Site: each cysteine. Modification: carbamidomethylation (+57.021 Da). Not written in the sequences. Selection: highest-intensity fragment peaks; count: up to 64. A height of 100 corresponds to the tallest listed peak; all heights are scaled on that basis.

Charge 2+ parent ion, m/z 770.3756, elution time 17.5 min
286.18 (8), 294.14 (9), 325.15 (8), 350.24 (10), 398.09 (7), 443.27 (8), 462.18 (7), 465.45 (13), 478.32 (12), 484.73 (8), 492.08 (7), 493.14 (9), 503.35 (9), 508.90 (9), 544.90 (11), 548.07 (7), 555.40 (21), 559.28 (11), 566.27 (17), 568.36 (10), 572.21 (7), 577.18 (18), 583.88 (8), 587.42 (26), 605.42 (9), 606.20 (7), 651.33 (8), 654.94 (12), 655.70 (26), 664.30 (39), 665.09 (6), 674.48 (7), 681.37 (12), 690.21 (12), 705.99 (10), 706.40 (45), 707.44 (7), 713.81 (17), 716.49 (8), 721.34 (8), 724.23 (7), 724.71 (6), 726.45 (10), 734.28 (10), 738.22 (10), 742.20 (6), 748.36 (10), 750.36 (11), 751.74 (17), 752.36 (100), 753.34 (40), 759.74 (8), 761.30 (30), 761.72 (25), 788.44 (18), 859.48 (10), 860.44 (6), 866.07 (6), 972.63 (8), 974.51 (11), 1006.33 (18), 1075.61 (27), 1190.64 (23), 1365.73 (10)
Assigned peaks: 503.35 is y4, 674.48 is y6 +GN, 788.44 is y7 +N, 859.48 is y8 +A, 974.51 is y9 +D, 1075.61 is y10 +T, 1190.64 is y11 +D, 664.30 is y12²⁺ +H, 713.81 is y13²⁺ +V, 350.24 is b3 +IVH, 566.27 is b5 +DT, 681.37 is b6 +D, 752.36 is b7 +A, 462.18 is b9²⁺ +NG, 1365.73 is b13, 761.30 is precursor-H2O²⁺, 753.34 is b7 M+1, 860.44 is y8 M+1
Putative IDs:
  IVHDTDANGNTQVR (99%)
Elemental formula: C62H102N22O24; Mass error: -4.6 ppm; Matched intensity: 43%; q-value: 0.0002; Protein match: Uncharacterized protein (AB1Y20_013181, A0AB34IMP0); Position in protein: 175-188; Taxon: Prymnesium parvum; Measured neutral mass: 1538.737 Da; Order not shown by the fragments: T11-V13

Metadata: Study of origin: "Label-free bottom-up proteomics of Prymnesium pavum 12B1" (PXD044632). Sample source (organism): Prymnesium parvum. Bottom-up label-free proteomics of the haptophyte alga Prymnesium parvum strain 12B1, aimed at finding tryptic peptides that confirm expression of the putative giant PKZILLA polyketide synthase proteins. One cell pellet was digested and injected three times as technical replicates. Conditions of this sample: strain: 12B1; material: lyophilized cell pellet; extract: tryptic peptides (urea/SDS lysate). Proteolysis: trypsin. The instrument in this experiment was Orbitrap Fusion; ions were fragmented by CID. Fragments were measured at unit resolution, so match them within 0.5 m/z.